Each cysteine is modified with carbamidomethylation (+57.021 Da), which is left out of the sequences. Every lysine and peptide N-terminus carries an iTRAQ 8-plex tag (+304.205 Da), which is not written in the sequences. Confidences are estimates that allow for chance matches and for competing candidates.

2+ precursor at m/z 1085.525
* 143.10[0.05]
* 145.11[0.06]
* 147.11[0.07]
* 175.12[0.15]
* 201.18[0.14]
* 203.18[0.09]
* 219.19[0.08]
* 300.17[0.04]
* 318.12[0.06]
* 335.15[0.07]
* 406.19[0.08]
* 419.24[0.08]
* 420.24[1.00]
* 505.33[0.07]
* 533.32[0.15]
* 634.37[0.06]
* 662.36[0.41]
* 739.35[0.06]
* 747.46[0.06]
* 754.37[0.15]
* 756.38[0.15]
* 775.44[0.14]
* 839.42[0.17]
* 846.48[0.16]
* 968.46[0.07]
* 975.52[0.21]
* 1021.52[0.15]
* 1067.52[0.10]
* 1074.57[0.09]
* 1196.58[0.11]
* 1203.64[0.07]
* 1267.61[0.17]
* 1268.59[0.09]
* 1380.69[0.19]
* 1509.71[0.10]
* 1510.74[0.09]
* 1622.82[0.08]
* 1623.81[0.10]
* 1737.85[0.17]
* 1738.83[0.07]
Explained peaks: y1+ 175.12; y2+ 335.15; y3+ 406.19; b1+ 420.24; b2+ 533.32; b3+ 662.36; b4+ 775.44; b5+ 846.48; b6+ 975.52; b8+ 1203.64; y2-NH3+ 318.12; y7-CH4SO+ 756.38; a2+ 505.33; a3+ 634.37; a4+ 747.46
Proposed sequence: DIELAEVEM[+15.9949]PGLM[+15.9949]ACR - 98%
PTMs: oxidation on M9 and oxidation on M13
Elemental formula: C83[13C]7H152N23[15N]O31S3
Calculated mass: 2169.0423 Da
Intensity explained: 53%
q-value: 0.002
Source protein: Adenosylhomocysteinase (PHATRDRAFT_18319, B7FT14)
Protein positions: 20-35
Protein's organism: Phaeodactylum tricornutum
Neutral mass: 2169.035 Da
Order taken from the database: V7-E8, M9-M13

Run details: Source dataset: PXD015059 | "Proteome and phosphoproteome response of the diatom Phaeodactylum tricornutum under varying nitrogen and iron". The sample was obtained from Phaeodactylum tricornutum. Proteolysis was carried out with trypsin. Recorded on LTQ Orbitrap Velos.